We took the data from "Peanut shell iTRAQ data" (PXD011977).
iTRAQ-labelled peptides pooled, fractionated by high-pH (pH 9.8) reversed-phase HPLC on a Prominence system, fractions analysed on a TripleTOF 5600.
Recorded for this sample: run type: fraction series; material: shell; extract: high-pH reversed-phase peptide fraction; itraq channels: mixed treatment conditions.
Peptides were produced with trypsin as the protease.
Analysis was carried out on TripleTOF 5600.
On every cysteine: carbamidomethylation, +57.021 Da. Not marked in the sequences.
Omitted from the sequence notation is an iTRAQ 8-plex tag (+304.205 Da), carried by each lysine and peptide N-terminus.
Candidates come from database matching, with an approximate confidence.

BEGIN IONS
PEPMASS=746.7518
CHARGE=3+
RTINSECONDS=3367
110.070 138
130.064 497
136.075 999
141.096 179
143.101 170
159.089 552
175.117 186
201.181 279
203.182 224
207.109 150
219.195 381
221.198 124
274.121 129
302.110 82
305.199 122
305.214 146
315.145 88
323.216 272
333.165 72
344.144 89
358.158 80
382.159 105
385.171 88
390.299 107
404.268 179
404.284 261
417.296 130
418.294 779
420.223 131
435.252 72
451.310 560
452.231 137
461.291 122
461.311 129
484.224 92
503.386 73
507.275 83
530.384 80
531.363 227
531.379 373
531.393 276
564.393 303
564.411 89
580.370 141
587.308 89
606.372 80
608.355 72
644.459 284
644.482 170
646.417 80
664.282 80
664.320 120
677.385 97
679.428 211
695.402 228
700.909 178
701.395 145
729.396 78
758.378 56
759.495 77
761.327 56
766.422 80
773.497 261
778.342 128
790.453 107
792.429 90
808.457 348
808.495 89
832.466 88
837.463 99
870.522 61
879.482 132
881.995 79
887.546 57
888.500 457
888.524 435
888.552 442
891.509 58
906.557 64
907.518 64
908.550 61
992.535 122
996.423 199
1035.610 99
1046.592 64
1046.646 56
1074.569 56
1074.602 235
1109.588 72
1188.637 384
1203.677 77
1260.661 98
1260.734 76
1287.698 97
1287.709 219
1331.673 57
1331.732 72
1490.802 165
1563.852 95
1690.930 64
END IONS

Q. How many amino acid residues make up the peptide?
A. Length: 14 residues.

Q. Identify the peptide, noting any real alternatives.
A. LLIEDWEGAVEDLK
ID confidence: 99%

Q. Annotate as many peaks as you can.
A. 451.310 y1+, 564.411 y2+, 679.428 y3+, 808.457 y4+, 907.518 y5+, 1035.610 y7+, 418.294 b1+, 531.379 b2+, 644.459 b3+, 773.497 b4+, 888.524 b5+, 1074.602 b6+, 1203.677 b7+, 1260.661 b8+, 1331.732 b9+, 790.453 y4-H2O+, 870.522 b5-H2O+, 390.299 a1+, 503.386 a2+, 344.144 int(VED), 358.158 int(IED), 159.089 imm W

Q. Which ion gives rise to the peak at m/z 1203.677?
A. m/z 1203.677 is labelled b7+, which refers to the first 7 residues (LLIEDWE), charge 1+.